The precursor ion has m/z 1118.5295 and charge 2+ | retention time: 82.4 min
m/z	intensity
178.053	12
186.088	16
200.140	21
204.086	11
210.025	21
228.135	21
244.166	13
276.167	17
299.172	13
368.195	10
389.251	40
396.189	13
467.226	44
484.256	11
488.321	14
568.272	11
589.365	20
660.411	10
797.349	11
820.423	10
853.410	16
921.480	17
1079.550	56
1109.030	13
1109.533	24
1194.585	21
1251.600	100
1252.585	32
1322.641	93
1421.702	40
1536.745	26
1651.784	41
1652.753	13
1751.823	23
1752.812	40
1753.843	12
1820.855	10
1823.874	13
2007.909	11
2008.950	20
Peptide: QVANATN[Deamidated]DVAGDGTTC[Carbamidomethyl]ATVLTR
Confidence in the match: 99%
Mods: deamidation on N7 and carbamidomethylation on C16; Formula: C89H150N28O37S; Theoretical neutral mass: 2235.0437 Da; Precursor mass error: +0.3 ppm; Share of listed intensity explained: 79%; Bond coverage: 18 of 21; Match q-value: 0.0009; Observed mass: 2235.044 Da; Order not fixed by the main ion series: Q1-V2, G13-T14, T21-R22
Assigned peaks:
- 276.17: y2
- 389.25: y3
- 488.32: y4
- 589.37: y5
- 660.41: y6
- 820.42: y7
- 921.48: y8
- 1079.55: y10
- 1194.59: y11
- 1251.60: y12
- 1322.64: y13
- 1421.70: y14
- 1536.75: y15
- 1651.78: y16
- 1752.81: y17
- 1823.87: y18
- 2008.95: y20
- 228.14: b2
- 299.17: b3
- 484.26: b5
- 396.19: b4-NH3
- 467.23: b5-NH3
- 568.27: b6-NH3
- 797.35: b8-H2O
- 200.14: a2
- 1109.53: p-H2O(2+)
- 186.09: internal AN

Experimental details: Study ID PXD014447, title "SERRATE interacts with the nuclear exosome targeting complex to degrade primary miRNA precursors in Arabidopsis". Sample source (organism): Arabidopsis thaliana. The enzyme used for digestion was trypsin. Instrument = Q Exactive.